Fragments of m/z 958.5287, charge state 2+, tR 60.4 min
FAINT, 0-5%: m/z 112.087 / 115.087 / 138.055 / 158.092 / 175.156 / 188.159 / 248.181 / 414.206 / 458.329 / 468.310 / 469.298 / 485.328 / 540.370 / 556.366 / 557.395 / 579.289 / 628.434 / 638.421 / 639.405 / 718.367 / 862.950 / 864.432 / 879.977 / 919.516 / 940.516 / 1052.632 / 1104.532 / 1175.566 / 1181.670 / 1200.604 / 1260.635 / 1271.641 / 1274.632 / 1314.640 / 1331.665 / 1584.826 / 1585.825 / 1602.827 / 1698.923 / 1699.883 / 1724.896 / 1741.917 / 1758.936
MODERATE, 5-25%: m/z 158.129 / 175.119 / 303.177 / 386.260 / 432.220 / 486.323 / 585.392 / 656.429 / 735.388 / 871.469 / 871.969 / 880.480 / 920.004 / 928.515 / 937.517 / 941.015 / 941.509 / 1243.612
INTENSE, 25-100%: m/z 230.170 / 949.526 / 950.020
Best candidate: QK(tmt)VAPLGEEFREGAR
Match confidence: very strong, 99%
Competing matches: none close
Elemental formula: C81[13C]4H139N24[15N]O25
Calculated mass: 1915.0478 Da
Mass error: -2.6 ppm
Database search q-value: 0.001
From protein: Apolipoprotein A-I (APOA1, P15497)
Species: Bos taurus
Precursor neutral mass: 1915.043 Da
Stretches of unproven order: Q1-K2, P5-E8, F10-R11, G13-A14
Assignments:
mz,ion
112.087,immonium R-17
158.092,y1-17
175.119,y1
230.170,cleaved tag
303.177,y3
414.206,y4-18
432.220,y4
458.329,a2
468.310,b2-18
469.298,b2-17
486.323,b2
557.395,a3
585.392,b3
628.434,a4
638.421,b4-18
639.405,b4-17
656.429,b4
718.367,y6-17
735.388,y6
864.432,y7
871.469,b14(2+)
871.969,b14(2+) iso1
949.526,parent-18(2+)
950.020,parent-17(2+)
1052.632,b8
1181.670,b9
1243.612,y11-17
1260.635,y11
1314.640,y12-17
1331.665,y12

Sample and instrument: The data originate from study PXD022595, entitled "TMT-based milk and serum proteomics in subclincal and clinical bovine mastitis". In terms of species, the sample is from Bos taurus. The sample: material: serum. The peptides come from proteins digested with trypsin. Acquisition instrument: Q Exactive.